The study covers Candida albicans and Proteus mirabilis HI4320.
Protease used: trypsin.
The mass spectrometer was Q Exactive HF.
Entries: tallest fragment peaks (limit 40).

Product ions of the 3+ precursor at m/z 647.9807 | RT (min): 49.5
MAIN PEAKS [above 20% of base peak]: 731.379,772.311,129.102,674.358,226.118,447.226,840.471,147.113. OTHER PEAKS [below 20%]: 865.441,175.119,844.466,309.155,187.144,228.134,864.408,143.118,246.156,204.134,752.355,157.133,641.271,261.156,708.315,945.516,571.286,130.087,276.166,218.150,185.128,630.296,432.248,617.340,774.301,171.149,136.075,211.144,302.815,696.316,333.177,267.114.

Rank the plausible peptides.
- ALM[Oxidation]HGDMPQTIGGGIGQSR (confidence 0.95)

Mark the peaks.
731.38: y_8 | 772.31: b_7 | 674.36: y_7 | 226.12: internal PQ | 447.23: y_4 | 175.12: y_1 | 844.47: y_9 | 228.13: internal IGG | 157.13: a_2 | 641.27: b_6 | 708.32: b_7-64 | 945.52: y_10 | 185.13: b_2 | 617.34: y_6

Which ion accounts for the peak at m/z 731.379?
Peak at m/z 731.379, assigned y_8: the last 8 residues (GGGIGQSR), charge 1+.

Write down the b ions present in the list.
b2, b6 and b7.

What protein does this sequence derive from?
Aspartate--ammonia ligase (asnA, B4F0D5, Proteus mirabilis), residues 281 to 299.

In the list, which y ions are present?
y1, y4, y6, y7, y8, y9 and y10.